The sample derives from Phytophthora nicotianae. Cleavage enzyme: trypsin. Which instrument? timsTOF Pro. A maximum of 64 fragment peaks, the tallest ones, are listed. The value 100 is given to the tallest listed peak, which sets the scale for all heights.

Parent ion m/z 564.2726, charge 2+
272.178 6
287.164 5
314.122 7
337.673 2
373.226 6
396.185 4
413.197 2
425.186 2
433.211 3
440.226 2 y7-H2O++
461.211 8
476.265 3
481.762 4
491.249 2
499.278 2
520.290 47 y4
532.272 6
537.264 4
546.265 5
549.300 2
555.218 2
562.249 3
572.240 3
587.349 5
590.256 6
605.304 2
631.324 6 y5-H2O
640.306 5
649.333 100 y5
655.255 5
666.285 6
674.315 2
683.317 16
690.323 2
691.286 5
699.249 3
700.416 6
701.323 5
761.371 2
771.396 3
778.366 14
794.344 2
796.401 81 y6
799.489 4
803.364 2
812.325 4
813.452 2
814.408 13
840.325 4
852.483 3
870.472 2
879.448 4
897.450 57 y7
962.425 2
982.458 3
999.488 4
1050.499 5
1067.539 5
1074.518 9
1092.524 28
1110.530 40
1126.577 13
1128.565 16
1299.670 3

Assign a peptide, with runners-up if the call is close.
1. ETTFEFTPR (almost certain, 99%)

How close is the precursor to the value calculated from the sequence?
Since the calculated m/z is 564.2720, the error works out to +1.0 ppm.